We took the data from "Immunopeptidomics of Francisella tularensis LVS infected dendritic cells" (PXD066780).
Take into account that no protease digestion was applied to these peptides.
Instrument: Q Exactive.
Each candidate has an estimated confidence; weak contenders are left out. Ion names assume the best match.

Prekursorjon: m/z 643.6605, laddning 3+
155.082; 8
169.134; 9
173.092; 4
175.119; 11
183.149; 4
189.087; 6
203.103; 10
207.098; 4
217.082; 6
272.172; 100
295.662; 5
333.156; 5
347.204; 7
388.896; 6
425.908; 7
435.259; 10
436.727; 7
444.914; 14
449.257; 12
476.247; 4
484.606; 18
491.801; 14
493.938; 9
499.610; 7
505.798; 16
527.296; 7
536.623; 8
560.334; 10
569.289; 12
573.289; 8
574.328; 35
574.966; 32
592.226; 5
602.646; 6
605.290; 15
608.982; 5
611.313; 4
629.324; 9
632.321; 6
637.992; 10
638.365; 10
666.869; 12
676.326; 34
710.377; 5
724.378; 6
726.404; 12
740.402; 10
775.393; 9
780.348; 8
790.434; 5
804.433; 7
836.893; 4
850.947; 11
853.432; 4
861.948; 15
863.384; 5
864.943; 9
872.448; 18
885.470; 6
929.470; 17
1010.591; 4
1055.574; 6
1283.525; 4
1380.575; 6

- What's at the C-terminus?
  The residue is serine (S).

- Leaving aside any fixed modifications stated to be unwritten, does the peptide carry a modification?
  None to report.

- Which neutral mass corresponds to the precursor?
  1927.960 Da, calculated as (m/z − 1.00728) × 3.

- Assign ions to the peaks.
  [(189.087, "y2-H2O"), (207.098, "y2"), (295.662, "b4²⁺"), (333.156, "int(QGF)"), (449.257, "b7²⁺"), (505.798, "b8²⁺"), (573.289, "y10²⁺"), (574.328, "b9²⁺"), (637.992, "precursor-NH3³⁺"), (666.869, "b11²⁺"), (740.402, "b12²⁺"), (804.433, "b13²⁺"), (853.432, "b14-NH3²⁺"), (861.948, "b14²⁺"), (1010.591, "b8")]

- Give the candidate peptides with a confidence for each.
  RRYNPPIIHQGFQDTS
P(correct): 0.99

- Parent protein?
  C-C motif chemokine 6 (Ccl6, P27784, Mus musculus), residues 32 to 47.

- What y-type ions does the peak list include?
  y2 and y10.